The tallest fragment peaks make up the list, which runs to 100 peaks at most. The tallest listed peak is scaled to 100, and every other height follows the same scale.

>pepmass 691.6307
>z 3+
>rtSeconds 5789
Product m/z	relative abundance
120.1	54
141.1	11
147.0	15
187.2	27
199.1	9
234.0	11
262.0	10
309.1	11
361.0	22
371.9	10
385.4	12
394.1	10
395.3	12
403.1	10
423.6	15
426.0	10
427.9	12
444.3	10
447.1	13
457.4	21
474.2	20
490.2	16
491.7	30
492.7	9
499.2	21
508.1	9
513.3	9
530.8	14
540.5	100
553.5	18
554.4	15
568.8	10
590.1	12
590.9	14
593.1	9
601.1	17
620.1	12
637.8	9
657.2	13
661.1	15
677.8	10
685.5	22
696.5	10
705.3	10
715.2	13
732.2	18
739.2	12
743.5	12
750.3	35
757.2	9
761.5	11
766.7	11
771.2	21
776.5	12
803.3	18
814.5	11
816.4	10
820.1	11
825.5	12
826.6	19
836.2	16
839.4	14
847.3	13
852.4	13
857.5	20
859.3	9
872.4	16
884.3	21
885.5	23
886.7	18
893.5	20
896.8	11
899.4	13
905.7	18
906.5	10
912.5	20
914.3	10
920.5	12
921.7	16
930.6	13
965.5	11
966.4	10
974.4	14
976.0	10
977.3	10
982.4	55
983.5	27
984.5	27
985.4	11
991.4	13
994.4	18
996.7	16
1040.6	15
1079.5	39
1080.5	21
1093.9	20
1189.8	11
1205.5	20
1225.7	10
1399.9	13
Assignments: 540.5 [y10^2] | 982.4 [y9] | 120.1 [imm. F] | 1079.5 [y10] | 750.3 [b6] | 491.7 [y9^2] | 983.5 [y9 13C] | 885.5 [y8] | 1080.5 [y10 13C] | 994.4 [b8] | 847.3 [b7] | 743.5 [y6] | 776.5 [y14^2] | 814.5 [y7]
Candidate sequences: {"MC[Carbamidomethyl]TEDLPFPPAASC[Carbamidomethyl]DSFK": "98%"}
Share of listed intensity explained: 27%
Bond coverage: 8 of 17
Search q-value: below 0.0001
Protein's organism: Homo sapiens
Observed mass: 2071.870 Da
Order taken from the database: M1-E4, D5-L6, S13-K18

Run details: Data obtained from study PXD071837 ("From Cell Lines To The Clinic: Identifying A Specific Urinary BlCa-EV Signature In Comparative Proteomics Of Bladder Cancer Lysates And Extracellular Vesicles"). Taxonomy: Homo sapiens. For digestion, trypsin was used. These are HCD spectra acquired on Orbitrap Eclipse. Low-resolution MS/MS; allow 0.5 m/z on fragment masses.